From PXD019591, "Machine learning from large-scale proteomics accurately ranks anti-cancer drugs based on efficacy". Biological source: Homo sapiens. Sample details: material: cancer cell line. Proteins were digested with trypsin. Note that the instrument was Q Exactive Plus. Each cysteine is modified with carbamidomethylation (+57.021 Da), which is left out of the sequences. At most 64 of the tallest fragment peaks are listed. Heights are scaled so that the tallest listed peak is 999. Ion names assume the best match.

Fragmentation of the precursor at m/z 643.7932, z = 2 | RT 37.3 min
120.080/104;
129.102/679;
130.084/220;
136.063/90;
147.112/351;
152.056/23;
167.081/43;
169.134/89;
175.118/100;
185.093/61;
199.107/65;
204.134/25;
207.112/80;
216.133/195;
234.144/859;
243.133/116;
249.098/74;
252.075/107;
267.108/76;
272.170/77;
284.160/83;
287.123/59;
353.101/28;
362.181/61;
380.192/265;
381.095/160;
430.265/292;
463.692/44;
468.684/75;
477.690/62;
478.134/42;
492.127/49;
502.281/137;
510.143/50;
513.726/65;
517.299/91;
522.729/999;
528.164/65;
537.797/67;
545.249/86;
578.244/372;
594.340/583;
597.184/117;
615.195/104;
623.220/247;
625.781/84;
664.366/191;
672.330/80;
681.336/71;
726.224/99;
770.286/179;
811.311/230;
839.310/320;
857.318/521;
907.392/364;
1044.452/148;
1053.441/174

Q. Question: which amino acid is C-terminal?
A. K (lysine).

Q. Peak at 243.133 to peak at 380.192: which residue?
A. It works out to 137.059, which fits histidine (H) (residue mass 137.059).

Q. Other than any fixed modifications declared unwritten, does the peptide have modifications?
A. Yes. To report: phosphorylation on Y4.

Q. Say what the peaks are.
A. {"y1 +K": 147.112, "y2 +S": 234.144, "y4 +PV": 430.265, "y5 +S": 517.299, "y6 +F": 664.366, "y7 +Y(ph)": 907.392, "y8 +H": 1044.452, "y8^2": 522.729, "b2 +IE": 243.133, "b3 +H": 380.192, "b4 +Y(ph)": 623.220, "b5 +F": 770.286, "b6 +S": 857.318, "b7^2 +P": 477.690, "b8 +V": 1053.441, "y1-H2O": 129.102, "y1-NH3": 130.084, "y2-H2O": 216.133, "y8-H2O^2": 513.726, "y9-H2O^2": 578.244, "b3-H2O": 362.181, "b6-H2O": 839.310, "b7-H2O^2": 468.684, "int SP-H2O": 167.081, "int SP": 185.093, "int EH-H2O": 249.098, "int EH": 267.108, "int SPV": 284.160, "int HY(ph)-CO": 353.101, "int HY(ph)": 381.095, "int Y(ph)FS": 478.134, "int HY(ph)F": 528.164, "int HY(ph)FS": 615.195, "F immonium": 120.080}

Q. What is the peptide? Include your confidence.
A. IEHY(ph)FSPVSK (prob. 99%)

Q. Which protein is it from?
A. Serine protease FAM111A (FAM111A, Q96PZ2), residues 21 to 30.